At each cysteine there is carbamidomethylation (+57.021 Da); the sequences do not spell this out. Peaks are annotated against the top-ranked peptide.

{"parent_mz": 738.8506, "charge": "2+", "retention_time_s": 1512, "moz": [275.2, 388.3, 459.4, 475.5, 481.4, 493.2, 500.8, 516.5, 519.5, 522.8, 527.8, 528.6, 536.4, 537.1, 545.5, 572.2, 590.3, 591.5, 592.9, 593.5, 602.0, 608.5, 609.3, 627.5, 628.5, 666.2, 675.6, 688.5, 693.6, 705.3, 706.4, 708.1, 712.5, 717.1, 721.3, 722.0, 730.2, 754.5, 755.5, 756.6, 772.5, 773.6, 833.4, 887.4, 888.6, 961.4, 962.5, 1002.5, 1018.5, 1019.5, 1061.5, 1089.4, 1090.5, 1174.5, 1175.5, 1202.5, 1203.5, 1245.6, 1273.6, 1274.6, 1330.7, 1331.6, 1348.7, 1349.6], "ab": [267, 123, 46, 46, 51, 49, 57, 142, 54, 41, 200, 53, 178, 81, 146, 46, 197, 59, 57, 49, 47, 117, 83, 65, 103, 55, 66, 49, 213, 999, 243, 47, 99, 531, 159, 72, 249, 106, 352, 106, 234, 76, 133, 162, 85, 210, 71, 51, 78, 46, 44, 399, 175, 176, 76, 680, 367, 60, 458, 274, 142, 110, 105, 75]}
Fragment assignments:
b6: 705.3
b11: 1202.5
b12: 1273.6
b10: 1089.4
b11+i: 1203.5
y8-NH3: 755.5
b12+i: 1274.6
y3: 275.2
parent-H2O^2: 730.2
b6+i: 706.4
y8: 772.5
b8: 961.4
b5: 590.3
b10+i: 1090.5
y9: 887.4
b10^2: 545.5
y6: 516.5
b13: 1330.7
b7: 833.4
y4: 388.3
y12^2: 608.5
b13+i: 1331.6
y8-H2O: 754.5
y8-NH3+i: 756.6
y9+i: 888.6
b9: 1018.5
y8+i: 773.6
b8+i: 962.5
y7-NH3: 627.5
a12: 1245.6
b5+i: 591.5
y10: 1002.5
y13^2: 688.5
b5-H2O: 572.2
b9+i: 1019.5
y5: 459.4
b4: 475.5
a10: 1061.5
Candidates, best first:
1) TCGRDDQQGAIAGK (0.99)
Monoisotopic mass: 1475.6787 Da
Precursor error: +5.4 ppm
Intensity explained: 72%
Bond coverage: 12 of 13
Order not shown by the fragments: G3-R4

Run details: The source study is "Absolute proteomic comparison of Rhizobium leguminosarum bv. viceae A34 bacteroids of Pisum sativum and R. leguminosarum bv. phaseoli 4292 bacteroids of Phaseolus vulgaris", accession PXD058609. The protease here was trypsin. For these measurements the instrument was LTQ Orbitrap and fragmentation was done by CID. MS2 resolution: low (0.5 m/z tolerance).